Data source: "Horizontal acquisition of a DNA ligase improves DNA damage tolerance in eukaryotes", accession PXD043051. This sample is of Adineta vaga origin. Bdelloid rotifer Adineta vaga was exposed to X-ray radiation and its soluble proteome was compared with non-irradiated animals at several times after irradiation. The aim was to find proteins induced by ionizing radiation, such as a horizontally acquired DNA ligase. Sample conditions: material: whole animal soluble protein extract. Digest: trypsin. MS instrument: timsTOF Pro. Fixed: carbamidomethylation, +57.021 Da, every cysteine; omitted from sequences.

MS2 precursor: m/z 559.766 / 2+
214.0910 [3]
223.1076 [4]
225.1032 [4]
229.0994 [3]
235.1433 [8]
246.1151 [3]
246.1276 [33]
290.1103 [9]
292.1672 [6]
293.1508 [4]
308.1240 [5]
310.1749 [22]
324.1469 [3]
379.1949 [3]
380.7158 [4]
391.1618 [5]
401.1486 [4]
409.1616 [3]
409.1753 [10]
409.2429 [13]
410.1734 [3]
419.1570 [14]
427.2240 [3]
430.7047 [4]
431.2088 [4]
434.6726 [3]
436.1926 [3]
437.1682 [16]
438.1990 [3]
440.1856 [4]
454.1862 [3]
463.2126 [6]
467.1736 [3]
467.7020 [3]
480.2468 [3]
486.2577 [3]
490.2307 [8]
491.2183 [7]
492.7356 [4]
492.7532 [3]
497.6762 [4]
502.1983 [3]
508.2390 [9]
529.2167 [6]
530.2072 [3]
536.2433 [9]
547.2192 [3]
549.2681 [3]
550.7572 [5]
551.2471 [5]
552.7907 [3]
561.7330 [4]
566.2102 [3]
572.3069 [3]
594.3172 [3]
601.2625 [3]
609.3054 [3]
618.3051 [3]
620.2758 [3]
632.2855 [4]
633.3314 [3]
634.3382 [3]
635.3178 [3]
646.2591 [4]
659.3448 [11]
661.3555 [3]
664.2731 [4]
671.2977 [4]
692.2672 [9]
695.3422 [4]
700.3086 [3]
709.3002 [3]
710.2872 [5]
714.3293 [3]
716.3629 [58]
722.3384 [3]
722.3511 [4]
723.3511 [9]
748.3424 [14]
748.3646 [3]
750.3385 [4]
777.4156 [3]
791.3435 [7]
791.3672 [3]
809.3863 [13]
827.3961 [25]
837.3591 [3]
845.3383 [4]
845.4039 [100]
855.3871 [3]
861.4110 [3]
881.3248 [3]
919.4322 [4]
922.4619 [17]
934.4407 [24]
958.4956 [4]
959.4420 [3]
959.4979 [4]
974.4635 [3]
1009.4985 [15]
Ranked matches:
- CIEGSYVYK, probability 99%
PTMs: only the fixed ones | Formula: C50H75N11O16S | Intensity explained: 47% | Observed mass: 1117.517 Da
Ions assigned: 246.1276 = a2, 292.1672 = y2-H2O, 293.1508 = y2-NH3, 308.1240 = int(GSY), 310.1749 = y2, 409.2429 = y3, 437.1682 = int(EGSY), 529.2167 = b5-H2O, 547.2192 = b5, 550.7572 = prec-H2O++, 551.2471 = prec-NH3++, 572.3069 = y4, 659.3448 = y5, 692.2672 = b6-H2O, 710.2872 = b6, 716.3629 = y6, 791.3435 = b7-H2O, 827.3961 = y7-H2O, 845.4039 = y7, 958.4956 = y8, 959.4979 = y8 13C